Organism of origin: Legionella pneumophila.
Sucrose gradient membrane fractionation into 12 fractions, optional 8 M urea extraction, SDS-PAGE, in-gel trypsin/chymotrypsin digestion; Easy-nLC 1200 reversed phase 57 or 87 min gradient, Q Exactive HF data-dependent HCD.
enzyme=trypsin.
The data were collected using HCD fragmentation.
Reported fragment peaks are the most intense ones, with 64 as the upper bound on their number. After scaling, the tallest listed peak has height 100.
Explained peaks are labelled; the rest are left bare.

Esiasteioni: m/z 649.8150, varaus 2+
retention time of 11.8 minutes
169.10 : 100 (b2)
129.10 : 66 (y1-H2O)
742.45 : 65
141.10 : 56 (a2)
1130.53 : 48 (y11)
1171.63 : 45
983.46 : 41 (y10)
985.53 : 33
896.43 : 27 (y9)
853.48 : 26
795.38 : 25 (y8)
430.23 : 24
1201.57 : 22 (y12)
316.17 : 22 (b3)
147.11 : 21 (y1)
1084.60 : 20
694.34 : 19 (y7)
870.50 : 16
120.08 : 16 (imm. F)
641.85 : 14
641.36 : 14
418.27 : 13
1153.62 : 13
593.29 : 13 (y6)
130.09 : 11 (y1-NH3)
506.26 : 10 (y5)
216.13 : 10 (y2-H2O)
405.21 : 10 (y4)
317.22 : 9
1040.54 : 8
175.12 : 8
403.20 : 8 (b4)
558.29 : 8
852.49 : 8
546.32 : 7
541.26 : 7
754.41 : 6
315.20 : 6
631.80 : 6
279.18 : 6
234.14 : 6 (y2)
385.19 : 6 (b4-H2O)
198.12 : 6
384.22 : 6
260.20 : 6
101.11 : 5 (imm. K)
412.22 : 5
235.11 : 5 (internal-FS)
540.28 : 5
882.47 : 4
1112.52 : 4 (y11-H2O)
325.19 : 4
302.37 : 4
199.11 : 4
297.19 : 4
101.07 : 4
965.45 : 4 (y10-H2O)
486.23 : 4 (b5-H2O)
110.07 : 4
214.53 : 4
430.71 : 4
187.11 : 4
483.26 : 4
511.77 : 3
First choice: PAFSTTTSTGNSK, probability 99%
Modifications: none; Formula: C54H87N15O22; Theoretical neutral mass: 1297.6150 Da; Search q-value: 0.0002; Specificity: one end was not made by the enzyme; Order not fixed by the main ion series: G10-N11